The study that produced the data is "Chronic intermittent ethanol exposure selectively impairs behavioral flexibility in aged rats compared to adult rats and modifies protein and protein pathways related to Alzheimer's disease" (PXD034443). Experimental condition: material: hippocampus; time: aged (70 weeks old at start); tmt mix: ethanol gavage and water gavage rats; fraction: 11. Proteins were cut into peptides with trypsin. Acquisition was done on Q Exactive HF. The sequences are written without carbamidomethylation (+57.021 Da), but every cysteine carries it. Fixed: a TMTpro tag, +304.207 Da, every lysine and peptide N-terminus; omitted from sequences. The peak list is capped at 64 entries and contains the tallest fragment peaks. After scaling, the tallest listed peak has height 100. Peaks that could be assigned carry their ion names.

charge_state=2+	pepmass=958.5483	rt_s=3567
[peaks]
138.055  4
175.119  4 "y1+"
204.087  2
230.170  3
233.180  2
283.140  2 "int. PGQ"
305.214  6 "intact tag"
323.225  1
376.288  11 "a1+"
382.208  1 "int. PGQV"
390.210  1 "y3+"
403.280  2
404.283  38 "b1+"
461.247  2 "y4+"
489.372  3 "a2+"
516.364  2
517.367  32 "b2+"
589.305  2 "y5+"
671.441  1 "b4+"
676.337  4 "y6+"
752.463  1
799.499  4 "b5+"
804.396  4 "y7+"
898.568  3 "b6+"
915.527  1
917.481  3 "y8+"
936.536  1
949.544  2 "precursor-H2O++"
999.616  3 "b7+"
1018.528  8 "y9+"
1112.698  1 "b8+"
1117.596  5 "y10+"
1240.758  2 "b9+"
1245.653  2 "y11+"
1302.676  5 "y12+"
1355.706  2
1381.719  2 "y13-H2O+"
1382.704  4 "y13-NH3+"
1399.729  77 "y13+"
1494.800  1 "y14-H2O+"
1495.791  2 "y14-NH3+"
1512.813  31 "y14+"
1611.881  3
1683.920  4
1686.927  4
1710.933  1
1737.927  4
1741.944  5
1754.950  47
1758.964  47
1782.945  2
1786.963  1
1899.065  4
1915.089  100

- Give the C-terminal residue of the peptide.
  Arginine, written R.

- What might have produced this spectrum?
  VLPGQVTLQSQASQR - 0.99

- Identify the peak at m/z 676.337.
  m/z 676.337 corresponds to y6+, i.e. the last 6 residues (SQASQR), charge 1+.

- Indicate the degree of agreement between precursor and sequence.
  Theoretical m/z 958.5479; mass error +0.5 ppm.